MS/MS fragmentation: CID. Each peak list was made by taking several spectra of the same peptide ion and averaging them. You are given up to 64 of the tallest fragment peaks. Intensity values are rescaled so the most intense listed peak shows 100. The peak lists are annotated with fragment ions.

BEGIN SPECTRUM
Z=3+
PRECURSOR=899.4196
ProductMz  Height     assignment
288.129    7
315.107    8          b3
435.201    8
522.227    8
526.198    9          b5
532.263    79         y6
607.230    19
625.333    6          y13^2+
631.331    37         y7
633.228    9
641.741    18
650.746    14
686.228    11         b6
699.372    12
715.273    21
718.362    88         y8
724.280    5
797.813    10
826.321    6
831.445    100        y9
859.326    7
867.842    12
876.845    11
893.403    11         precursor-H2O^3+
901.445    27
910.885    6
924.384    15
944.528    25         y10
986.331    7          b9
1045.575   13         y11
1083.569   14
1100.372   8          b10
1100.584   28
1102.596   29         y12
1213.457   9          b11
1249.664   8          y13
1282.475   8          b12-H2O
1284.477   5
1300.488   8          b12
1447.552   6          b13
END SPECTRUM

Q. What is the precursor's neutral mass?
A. Using (m/z − 1.00728) × 3, the mass is 2695.237 Da.

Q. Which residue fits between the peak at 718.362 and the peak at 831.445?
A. Gap 113.083: leucine or isoleucine (L/I), residue mass 113.084.

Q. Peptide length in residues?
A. It contains 26 residues.

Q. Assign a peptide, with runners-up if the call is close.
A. GPC[Carbamidomethyl]PNC[Carbamidomethyl]GNENLSFFGTILSVPSGGSK [0.99]

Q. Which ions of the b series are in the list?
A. b3, b5, b6, b9, b10, b11, b12 and b13.

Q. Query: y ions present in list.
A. y6, y7, y8, y9, y10, y11, y12 and y13.